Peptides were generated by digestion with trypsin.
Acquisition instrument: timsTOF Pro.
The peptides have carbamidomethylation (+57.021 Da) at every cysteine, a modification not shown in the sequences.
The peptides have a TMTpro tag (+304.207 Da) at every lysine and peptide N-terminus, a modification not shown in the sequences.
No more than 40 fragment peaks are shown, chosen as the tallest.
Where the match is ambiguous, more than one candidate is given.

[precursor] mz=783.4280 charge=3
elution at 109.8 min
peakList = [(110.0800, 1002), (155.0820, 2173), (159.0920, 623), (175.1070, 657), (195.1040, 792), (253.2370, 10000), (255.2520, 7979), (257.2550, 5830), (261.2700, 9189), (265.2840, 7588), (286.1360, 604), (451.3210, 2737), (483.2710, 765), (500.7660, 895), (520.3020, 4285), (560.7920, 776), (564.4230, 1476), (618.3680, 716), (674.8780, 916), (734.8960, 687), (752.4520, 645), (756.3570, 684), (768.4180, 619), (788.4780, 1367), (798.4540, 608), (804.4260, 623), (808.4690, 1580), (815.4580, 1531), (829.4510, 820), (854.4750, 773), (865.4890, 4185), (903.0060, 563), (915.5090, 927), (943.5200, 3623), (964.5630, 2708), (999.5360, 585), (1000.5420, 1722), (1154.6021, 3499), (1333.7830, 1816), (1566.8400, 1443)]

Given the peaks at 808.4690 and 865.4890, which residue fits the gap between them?
With a residue mass of 57.0215, glycine (G) matches the gap of 57.0200.

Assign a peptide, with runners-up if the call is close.
TGGPPTQGPGMVVGDELK
P(correct): 0.99
Alternatives: none

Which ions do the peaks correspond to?
y1+ = 451.3210, b3+ = 520.3020, y10++ = 674.8780, y4+ = 808.4690, b6+ = 815.4580, y5+ = 865.4890, b7+ = 943.5200, y6+ = 964.5630, b8+ = 1000.5420, b10+ = 1154.6021

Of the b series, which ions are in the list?
b3, b6, b7, b8 and b10.